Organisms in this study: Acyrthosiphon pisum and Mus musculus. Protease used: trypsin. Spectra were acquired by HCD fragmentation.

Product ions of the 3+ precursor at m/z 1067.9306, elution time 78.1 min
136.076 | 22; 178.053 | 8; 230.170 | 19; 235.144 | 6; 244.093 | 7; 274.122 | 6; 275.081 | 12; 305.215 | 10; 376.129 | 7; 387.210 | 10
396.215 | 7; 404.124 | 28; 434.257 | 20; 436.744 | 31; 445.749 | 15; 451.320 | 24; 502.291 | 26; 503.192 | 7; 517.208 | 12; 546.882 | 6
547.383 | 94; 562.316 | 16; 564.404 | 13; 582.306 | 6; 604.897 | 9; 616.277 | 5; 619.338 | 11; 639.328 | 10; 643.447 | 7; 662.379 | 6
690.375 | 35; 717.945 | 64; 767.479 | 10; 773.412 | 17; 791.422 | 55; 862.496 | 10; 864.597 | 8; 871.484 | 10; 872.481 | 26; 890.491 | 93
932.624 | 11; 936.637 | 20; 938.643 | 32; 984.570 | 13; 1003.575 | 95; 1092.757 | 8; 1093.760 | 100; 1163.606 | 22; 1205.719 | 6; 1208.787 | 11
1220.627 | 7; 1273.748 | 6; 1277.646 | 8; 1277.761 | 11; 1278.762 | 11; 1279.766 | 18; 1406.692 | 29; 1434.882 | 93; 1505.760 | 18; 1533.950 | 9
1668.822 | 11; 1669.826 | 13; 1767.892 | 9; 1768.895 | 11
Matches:
- [TMTpro]-EQGATVLC[Carbamidomethyl]GGEVYVPEDPK[TMTpro]LK[TMTpro], probability 99%
Chemical formula: C124[13C]21H236N28[15N]6O43S; Calculated mass: 3200.7573 Da; Precursor error: +4.0 ppm; Matched intensity: 77%; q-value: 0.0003; From protein: 4-trimethylaminobutyraldehyde dehydrogenase (Aldh9a1, Q9JLJ2)
Peak annotations: 136.076 imm(Y); 244.093 int GGE; 274.122 int LC[Carbamidomethyl]; 275.081 int C[Carbamidomethyl]GG; 305.215 intact tag; 404.124 int C[Carbamidomethyl]GGE; 434.257 b1; 451.320 y1; 547.383 y4^2; 562.316 b2; 564.404 y2; 604.897 y5^2; 619.338 b3; 643.447 int PK[TMTpro]L; 662.379 a4; 690.375 b4; 717.945 y7^2; 767.479 y8^2; 773.412 b5-18; 791.422 b5; 862.496 a6; 871.484 int PEDPK[TMTpro]; 872.481 b6-18; 890.491 b6; 984.570 int PEDPK[TMTpro]L; 1003.575 b7; 1093.760 y4; 1163.606 b8; 1208.787 y5; 1220.627 b9; 1277.646 b10; 1406.692 b11; 1434.882 y7; 1505.760 b12; 1533.950 y8; 1668.822 b13; 1669.826 b13 M+1; 1767.892 b14; 1768.895 b14 M+1